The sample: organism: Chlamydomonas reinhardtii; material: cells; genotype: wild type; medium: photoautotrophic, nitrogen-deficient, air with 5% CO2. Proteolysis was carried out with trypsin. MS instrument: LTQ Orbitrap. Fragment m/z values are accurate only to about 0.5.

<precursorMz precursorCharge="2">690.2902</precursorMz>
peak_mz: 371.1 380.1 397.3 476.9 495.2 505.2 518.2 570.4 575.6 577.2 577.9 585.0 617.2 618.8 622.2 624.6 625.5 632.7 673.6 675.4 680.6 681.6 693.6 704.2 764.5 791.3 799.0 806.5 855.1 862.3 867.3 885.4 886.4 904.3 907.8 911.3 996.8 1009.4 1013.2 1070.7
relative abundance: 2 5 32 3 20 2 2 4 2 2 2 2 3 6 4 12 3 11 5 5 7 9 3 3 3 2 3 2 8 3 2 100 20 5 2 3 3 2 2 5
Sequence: AAS(+79.97)GQPGAAAFSGAH (99%)
Calculated monoisotopic mass: 1378.5667 Da
Precursor error: -0.6 ppm
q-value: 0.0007
Residues the ladder does not order: A1-S3, G4-Q5, P6-A9, S12-H15
Interpreted peaks: y4 371.1, b5-H3PO4 397.3, b5 495.2, y5 518.2, y13-H3PO4++ 570.4, b8-H3PO4 622.2, p-H2O++ 681.6, b10-H3PO4 764.5, b9 791.3, b10 862.3, y10-H2O 867.3, y10 885.4, y10 iso1 886.4, b11-H3PO4 911.3, b11 1009.4, y12 1070.7